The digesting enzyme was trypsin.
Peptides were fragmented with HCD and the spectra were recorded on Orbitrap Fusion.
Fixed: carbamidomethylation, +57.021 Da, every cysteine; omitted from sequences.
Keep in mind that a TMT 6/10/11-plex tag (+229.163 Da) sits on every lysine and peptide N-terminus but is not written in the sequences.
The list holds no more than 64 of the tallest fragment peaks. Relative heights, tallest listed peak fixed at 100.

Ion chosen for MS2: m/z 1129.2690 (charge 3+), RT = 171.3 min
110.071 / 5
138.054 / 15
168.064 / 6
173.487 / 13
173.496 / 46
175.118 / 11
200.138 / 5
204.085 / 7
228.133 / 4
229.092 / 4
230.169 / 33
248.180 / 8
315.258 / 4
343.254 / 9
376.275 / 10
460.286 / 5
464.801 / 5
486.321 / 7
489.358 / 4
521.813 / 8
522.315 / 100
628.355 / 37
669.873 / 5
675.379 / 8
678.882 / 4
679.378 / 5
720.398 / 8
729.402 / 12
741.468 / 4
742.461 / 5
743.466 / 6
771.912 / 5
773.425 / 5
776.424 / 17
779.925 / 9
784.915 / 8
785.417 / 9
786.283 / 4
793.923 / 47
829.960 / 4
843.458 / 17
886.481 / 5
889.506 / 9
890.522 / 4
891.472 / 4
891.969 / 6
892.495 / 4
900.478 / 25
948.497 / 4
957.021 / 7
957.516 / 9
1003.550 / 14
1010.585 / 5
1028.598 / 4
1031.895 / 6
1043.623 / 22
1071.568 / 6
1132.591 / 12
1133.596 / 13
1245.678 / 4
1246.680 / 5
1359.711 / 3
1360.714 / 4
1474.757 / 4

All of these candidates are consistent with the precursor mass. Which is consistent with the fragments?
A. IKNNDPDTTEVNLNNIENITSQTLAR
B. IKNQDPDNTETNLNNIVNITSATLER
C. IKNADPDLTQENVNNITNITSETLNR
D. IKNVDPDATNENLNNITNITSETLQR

Option A. Matched fragment ions of the b and y series: 20 for A, 2 for B, 2 for C and 2 for D.

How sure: 0.99
Peak annotations:
y1+: 175.118
int NL-CO: 200.138
int NL: 228.133
int NN: 229.092
tag ion: 230.169
a1+: 315.258
b1+: 343.254
y4+: 460.286
b4++: 464.801
b5++: 522.315
b7++: 628.355
b8-H2O++: 669.873
y6+: 675.379
b8++: 678.882
b8++ iso1: 679.378
b9-H2O++: 720.398
b9++: 729.402
y7+: 776.424
b10-H2O++: 784.915
b10-NH3++: 785.417
b10++: 793.923
b11++: 843.458
y8+: 889.506
b12-H2O++: 891.472
b12-NH3++: 891.969
b12++: 900.478
b13++: 957.021
b13++ iso1: 957.516
y9+: 1003.550
b5+: 1043.623
y10+: 1132.591
y10+ iso1: 1133.596
y11+: 1245.678
y11+ iso1: 1246.680
y12+: 1359.711
y12+ iso1: 1360.714